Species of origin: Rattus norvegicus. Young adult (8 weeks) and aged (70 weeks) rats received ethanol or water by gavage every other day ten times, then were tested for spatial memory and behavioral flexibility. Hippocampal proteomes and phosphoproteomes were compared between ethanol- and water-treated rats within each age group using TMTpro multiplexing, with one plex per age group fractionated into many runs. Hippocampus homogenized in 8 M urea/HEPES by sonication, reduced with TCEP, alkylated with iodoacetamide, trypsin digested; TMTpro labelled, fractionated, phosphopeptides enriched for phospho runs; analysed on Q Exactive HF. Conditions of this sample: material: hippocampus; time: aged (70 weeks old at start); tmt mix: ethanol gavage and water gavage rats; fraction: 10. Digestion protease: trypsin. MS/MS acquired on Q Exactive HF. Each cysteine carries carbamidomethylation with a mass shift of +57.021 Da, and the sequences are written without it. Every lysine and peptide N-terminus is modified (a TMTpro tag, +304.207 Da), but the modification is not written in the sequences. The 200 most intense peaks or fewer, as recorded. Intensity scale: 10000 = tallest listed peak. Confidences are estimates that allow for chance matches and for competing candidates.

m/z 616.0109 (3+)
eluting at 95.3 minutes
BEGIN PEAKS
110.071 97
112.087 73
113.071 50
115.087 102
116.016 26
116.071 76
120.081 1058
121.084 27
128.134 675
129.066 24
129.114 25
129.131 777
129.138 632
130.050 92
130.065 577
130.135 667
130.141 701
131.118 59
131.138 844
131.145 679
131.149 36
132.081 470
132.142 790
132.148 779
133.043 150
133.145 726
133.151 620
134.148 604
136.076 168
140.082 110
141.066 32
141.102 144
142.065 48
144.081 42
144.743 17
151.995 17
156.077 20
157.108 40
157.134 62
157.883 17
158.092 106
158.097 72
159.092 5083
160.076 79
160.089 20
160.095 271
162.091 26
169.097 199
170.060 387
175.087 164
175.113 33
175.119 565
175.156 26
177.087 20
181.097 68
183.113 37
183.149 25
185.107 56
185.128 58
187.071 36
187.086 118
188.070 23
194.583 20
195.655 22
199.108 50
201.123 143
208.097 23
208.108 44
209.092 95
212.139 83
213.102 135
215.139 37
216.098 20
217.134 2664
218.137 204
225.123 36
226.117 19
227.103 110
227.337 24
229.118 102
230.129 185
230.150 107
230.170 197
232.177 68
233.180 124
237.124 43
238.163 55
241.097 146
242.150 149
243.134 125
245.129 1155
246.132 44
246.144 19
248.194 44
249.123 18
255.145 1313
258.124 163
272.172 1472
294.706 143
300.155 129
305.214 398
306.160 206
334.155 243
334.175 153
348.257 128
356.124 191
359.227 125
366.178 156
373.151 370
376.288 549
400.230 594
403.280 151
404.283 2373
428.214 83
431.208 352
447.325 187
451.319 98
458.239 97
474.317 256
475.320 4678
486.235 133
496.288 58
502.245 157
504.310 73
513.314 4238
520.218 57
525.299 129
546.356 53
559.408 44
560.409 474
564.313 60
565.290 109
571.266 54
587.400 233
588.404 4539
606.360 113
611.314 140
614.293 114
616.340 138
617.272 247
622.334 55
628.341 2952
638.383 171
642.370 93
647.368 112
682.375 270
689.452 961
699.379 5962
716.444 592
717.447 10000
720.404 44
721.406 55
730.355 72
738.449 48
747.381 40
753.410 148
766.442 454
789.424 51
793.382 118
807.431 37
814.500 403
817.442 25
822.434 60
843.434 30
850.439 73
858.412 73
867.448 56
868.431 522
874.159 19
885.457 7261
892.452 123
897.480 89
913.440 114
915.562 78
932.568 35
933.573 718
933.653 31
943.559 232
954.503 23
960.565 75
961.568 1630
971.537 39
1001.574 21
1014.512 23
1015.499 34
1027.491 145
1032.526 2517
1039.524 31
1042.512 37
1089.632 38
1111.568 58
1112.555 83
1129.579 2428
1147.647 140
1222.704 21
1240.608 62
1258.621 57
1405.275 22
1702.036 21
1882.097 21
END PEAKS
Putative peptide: VALEPFWADLQPR (confidence 0.99)
Chemical formula: C81[13C]7H133N19[15N]2O22 | Calculated mass: 1845.0110 Da | Share of listed intensity explained: 88% | Protein: Intercellular adhesion molecule 5 (Icam5, D4A435) | Residues: 29-41 | Precursor neutral mass: 1845.011 Da | Residues whose order the peaks leave open: none
Annotated peaks: 112.087 is immonium R-17; 120.081 is immonium F; 121.084 is immonium F isotope; 128.134 is reporter ion; 129.114 is immonium R; 129.131 is reporter ion; 129.138 is reporter ion; 130.135 is reporter ion; 130.141 is reporter ion; 131.138 is reporter ion; 131.145 is reporter ion; 131.149 is reporter ion; 132.142 is reporter ion; 132.148 is reporter ion; 133.145 is reporter ion; 133.151 is reporter ion; 134.148 is reporter ion; 157.108 is y(1)-18; 157.134 is int AL-28; 158.092 is y(1)-17; 159.092 is immonium W; 160.095 is immonium W isotope; 175.119 is y(1); 185.128 is int AL; 187.071 is int AD; 199.108 is int EP-28; 201.123 is int DL-28; 209.092 is int EP-18; 215.139 is int LE-28; 217.134 is int PF-28; 218.137 is int PF-28 isotope; 225.123 is int LE-18; 226.117 is int QP; 227.103 is int EP; 229.118 is int DL; 230.129 is int WA-28; 242.150 is int LQ; 243.134 is int LE; 245.129 is int PF; 246.132 is int PF isotope; 255.145 is y(2)-17; 258.124 is int WA; 272.172 is y(2); 300.155 is int ADL; 305.214 is intact tag; 306.160 is y(5)-17^2; 334.155 is int FW; 373.151 is int WAD; 376.288 is a(1); 400.230 is y(3); 404.283 is b(1); 428.214 is int ADLQ; 431.208 is int PFW; 447.325 is a(2); 475.320 is b(2); 486.235 is int WADL; 496.288 is y(4)-17; 502.245 is int PFWA; 513.314 is y(4); 520.218 is int FWAD; 560.409 is a(3); 565.290 is y(9)^2; 588.404 is b(3); 611.314 is y(5)-17; 617.272 is int PFWAD; 628.341 is y(5); 689.452 is a(4); 699.379 is y(6); 717.447 is b(4); 730.355 is int PFWADL; 814.500 is b(5); 867.448 is y(7)-18; 868.431 is y(7)-17; 885.457 is y(7); 933.573 is a(6); 943.559 is b(6)-18; 961.568 is b(6); 1014.512 is y(8)-18; 1015.499 is y(8)-17; 1032.526 is y(8); 1111.568 is y(9)-18; 1112.555 is y(9)-17; 1129.579 is y(9); 1147.647 is b(7); 1240.608 is y(10)-18; 1258.621 is y(10)